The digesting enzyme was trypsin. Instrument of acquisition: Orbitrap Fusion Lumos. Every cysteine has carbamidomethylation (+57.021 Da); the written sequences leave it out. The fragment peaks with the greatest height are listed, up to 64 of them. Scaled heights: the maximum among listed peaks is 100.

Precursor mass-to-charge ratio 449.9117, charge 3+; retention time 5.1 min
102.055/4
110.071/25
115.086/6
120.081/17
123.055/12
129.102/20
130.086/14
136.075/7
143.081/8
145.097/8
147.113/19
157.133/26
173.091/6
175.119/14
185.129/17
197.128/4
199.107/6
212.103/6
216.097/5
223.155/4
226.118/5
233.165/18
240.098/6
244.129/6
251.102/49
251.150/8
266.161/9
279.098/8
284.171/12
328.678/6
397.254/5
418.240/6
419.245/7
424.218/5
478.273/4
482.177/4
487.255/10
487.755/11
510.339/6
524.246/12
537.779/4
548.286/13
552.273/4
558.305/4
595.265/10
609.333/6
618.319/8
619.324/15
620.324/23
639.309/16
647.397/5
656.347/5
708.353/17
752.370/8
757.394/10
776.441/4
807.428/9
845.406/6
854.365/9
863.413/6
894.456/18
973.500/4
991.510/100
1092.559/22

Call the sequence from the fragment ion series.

The 3+ precursor ion, m/z 449.9117, has neutral mass 1346.713 Da.

y ladder as read from the C-terminus, with water plus a proton (19.018) as the base:
y1 147.113: +128.095 = K
y2 284.171: +137.058 = H
y3 397.254: +113.083 = L/I
y4 510.339: +113.085 = L/I
y5 647.397: +137.058 = H
y6 807.428: +160.031 = C(+57.02)
y7 894.456: +87.028 = S
y8 991.510: +97.054 = P
y9 1092.559: +101.049 = T
The gap from the last y ion to the whole peptide (MH+) is 255.16, which corresponds to possibly R + V

Putting the steps together: <255.16>TPSCHLLHK. This is not a full sequence. Read L as L or I.

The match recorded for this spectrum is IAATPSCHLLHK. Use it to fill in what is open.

255.16 Da is IAA, whose residues add up to 255.158.
Calculated mass 1346.713 Da; observed 1346.713 Da.

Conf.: 0.99
Peak labels: 147.113 y1+, 284.171 y2+, 397.254 y3+, 510.339 y4+, 647.397 y5+, 807.428 y6+, 894.456 y7+, 991.510 y8+, 1092.559 y9+, 185.129 b2+, 129.102 y1-H2O+, 130.086 y1-NH3+, 266.161 y2-H2O+, 973.500 y8-H2O+, 487.255 y8-H2O++, 537.779 y9-H2O++, 157.133 a2+, 115.086 AA-CO internal, 143.081 AA internal, 145.097 AT-CO internal, 173.091 AT internal, 199.107 TP internal, 223.155 HL-CO internal, 226.118 AAT-H2O internal, 244.129 AAT internal, 251.150 HL internal, 482.177 PSCH internal, 595.265 PSCHL internal, 708.353 PSCHLL internal, 110.071 imm H, 487.755 y8-H2O++ 13C